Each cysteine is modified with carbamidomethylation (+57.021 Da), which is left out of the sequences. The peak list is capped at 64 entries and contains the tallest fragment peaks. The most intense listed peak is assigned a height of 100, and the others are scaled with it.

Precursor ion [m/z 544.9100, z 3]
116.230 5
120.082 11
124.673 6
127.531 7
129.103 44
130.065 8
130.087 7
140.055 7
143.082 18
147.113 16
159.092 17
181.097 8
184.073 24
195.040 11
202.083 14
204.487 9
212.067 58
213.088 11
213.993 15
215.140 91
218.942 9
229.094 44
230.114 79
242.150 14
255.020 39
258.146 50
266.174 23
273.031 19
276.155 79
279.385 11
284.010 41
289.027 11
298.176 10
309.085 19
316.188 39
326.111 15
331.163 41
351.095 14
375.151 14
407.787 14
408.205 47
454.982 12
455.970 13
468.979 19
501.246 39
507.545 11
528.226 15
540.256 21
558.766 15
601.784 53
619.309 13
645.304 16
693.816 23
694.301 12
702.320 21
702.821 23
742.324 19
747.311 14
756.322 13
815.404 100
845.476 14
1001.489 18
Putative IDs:
  NNNSSNWGGGRPDEK picked at isotope +1 (confidence 0.55)
  NNN[Deamidated]SSNWGGGRPDEK (confidence 0.30)
Ions assigned for the leading candidate:
147.113	y1
276.155	y2
815.404	y8
408.205	y8++
1001.489	y9
501.246	y9++
601.784	y11++
645.304	y12++
702.320	y13++
229.094	b2
129.103	y1-H2O
130.087	y1-NH3
258.146	y2-H2O
693.816	y13-NH3++
212.067	b2-NH3
326.111	b3-NH3
184.073	NS-H2O internal
202.083	NS internal
213.088	PD internal
159.092	imm(W)
702.821	y13++ iso1

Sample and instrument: Taxonomy: Homo sapiens. Peptides were generated by digestion with trypsin. Which fragmentation method? HCD.